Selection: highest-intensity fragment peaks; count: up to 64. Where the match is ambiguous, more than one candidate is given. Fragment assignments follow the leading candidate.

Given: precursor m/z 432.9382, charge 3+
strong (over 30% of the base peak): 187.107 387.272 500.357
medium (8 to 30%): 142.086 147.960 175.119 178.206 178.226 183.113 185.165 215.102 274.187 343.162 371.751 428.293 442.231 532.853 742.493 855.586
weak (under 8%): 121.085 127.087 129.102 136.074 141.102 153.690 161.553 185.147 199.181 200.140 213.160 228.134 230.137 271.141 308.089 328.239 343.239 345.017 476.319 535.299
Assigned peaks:
mz,ion
175.119,y1+
185.165,internal VL-CO
187.107,a2+
200.140,internal VQ-CO
213.160,internal VL
215.102,b2+
228.134,internal VQ
274.187,y2+
343.162,b3+
371.751,y5++
387.272,y3+
428.293,y6++
442.231,b4+
500.357,y4+
742.493,y5+
855.586,y6+
Proposed peptide: DVQVLK[+114.0429]ILVR (99%)
Modifications: a diglycine remnant of ubiquitin on K6
Formula: C58H105N17O16
Theoretical neutral mass: 1295.7925 Da
Precursor mass error: +0.2 ppm
Intensity explained: 72%
Cleavages seen: 8 of 9
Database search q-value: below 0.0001
Protein's organism: Homo sapiens
Order taken from the database: D1-V2

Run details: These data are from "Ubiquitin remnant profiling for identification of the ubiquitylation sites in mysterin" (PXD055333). Source organism: Homo sapiens. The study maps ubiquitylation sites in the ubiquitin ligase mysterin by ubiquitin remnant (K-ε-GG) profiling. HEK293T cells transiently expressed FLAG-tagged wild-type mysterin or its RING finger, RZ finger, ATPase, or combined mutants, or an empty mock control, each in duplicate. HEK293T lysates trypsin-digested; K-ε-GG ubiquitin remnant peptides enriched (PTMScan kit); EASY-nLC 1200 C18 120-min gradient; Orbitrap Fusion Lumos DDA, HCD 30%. Recorded for this sample: strain: HEK293T; material: cells; genotype: mysterin RING finger mutant (H4014N) overexpression; extract: K-ε-GG ubiquitin remnant peptide enrichment. Proteolysis was carried out with trypsin. Instrument used: Orbitrap Fusion Lumos. Fragmentation used: HCD.